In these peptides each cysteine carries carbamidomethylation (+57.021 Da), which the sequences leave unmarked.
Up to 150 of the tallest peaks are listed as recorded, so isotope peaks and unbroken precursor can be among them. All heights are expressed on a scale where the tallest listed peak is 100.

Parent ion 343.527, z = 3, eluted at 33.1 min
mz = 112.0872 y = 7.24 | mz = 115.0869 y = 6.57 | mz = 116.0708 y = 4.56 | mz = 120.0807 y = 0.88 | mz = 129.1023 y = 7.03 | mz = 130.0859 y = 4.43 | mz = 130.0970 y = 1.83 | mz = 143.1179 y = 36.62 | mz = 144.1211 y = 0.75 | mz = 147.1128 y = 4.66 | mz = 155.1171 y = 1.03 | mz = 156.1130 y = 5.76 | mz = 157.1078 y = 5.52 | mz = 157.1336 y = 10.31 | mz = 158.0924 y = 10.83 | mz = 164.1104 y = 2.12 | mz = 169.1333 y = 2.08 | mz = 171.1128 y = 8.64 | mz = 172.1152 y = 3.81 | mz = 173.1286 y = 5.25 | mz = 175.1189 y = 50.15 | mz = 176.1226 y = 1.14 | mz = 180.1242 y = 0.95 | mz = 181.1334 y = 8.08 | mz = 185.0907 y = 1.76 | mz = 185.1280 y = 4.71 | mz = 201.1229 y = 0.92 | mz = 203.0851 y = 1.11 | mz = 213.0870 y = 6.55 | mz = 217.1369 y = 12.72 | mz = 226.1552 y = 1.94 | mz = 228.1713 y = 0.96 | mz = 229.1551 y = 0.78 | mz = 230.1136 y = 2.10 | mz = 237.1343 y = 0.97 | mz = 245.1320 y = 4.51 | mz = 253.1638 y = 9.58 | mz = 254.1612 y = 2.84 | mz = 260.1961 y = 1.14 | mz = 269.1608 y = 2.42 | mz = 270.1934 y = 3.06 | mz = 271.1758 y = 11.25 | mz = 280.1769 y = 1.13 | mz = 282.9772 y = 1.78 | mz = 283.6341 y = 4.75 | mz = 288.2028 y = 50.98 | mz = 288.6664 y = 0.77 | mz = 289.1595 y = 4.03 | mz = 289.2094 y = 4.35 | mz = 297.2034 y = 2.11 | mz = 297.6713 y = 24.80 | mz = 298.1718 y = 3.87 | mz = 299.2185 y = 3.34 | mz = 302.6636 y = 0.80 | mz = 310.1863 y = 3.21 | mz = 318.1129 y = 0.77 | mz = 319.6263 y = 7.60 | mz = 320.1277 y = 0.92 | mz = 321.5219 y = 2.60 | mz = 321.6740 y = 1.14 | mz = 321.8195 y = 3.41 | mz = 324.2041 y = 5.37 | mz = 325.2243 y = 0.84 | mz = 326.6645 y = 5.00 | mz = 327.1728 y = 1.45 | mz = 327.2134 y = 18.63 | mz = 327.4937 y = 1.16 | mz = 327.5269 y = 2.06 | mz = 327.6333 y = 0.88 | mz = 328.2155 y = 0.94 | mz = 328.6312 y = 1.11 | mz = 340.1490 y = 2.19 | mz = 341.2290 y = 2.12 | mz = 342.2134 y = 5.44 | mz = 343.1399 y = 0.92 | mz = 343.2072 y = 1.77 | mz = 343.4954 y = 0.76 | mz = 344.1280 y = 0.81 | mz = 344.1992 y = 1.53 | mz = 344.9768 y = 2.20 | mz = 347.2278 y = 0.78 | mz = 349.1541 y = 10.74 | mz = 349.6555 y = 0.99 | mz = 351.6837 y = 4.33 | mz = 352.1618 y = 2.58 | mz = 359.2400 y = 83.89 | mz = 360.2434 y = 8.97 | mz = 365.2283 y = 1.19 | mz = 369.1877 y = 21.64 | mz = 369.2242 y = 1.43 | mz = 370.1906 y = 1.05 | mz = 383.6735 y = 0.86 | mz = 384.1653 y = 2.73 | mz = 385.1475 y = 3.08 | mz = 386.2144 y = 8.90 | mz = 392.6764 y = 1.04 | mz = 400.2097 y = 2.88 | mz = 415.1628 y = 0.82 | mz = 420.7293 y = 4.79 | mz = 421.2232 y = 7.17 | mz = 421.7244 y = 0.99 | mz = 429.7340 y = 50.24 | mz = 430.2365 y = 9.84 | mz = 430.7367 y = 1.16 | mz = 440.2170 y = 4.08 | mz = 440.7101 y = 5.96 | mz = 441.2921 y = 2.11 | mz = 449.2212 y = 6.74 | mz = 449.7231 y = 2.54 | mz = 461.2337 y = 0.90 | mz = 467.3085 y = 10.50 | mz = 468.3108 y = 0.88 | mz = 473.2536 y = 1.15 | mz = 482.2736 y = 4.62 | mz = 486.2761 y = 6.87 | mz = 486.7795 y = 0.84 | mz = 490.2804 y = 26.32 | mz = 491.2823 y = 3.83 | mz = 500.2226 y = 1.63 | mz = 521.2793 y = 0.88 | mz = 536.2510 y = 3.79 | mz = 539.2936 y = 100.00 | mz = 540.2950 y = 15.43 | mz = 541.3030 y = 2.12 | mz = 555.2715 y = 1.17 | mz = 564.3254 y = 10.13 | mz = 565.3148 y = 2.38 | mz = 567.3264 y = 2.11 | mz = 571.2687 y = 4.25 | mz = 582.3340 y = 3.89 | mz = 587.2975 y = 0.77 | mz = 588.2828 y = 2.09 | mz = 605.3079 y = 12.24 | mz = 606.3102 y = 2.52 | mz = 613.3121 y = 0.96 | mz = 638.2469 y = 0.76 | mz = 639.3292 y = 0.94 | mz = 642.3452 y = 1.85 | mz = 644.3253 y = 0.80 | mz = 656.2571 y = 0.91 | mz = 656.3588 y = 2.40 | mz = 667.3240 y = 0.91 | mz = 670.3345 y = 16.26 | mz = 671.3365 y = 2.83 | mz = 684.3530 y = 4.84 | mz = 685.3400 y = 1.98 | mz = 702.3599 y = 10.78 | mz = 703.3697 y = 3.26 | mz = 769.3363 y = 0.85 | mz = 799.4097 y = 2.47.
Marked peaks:
* 175.1189 = y1
* 288.2028 = y2
* 359.2400 = y3
* 180.1242 = y3++
* 490.2804 = y4
* 605.3079 = y5
* 702.3599 = y6
* 351.6837 = y6++
* 429.7340 = y7++
* 486.2761 = y8++
* 171.1128 = b2
* 327.2134 = b3
* 164.1104 = b3++
* 539.2936 = b5
* 670.3345 = b6
* 157.1078 = y1-H2O
* 158.0924 = y1-NH3
* 270.1934 = y2-H2O
* 271.1758 = y2-NH3
* 341.2290 = y3-H2O
* 473.2536 = y4-NH3
* 587.2975 = y5-H2O
* 588.2828 = y5-NH3
* 684.3530 = y6-H2O
* 685.3400 = y6-NH3
* 420.7293 = y7-H2O++
* 421.2232 = y7-NH3++
* 310.1863 = b3-NH3
* 521.2793 = b5-H2O
* 326.6645 = b6-H2O++
* 143.1179 = a2
* 299.2185 = a3
* 157.1336 = AL-CO internal
* 185.0907 = PD-CO internal
* 185.1280 = AL internal
* 203.0851 = MA internal
* 213.0870 = PD internal
* 254.1612 = RP internal
* 318.1129 = DMA internal
* 344.1280 = PDM internal
* 369.1877 = RPD internal
* 415.1628 = PDMA internal
* 482.2736 = LRPD internal
* 112.0872 = immonium R-NH3
* 144.1211 = a2 isotope
* 176.1226 = y1 isotope
* 289.2094 = y2 isotope
* 360.2434 = y3 isotope
* 370.1906 = RPD internal isotope
* 421.7244 = y7-NH3++ isotope
* 430.2365 = y7++ isotope
* 430.7367 = y7++ 2nd isotope
* 486.7795 = y8++ isotope
* 491.2823 = y4 isotope
* 540.2950 = b5 isotope
* 541.3030 = b5 2nd isotope
* 606.3102 = y5 isotope
* 671.3365 = b6 isotope
* 703.3697 = y6 isotope
Candidates, best first:
* GLRPDMALR - secure, 99%
Elemental formula: C43H77N15O12S
Calculated monoisotopic mass: 1027.5597 Da
Matched intensity: 69%
Bonds covered: 8 of 8
Protein's organism: Homo sapiens
Measured neutral mass: 1027.559 Da

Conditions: Sample from Homo sapiens. The peptide ions were fragmented by HCD.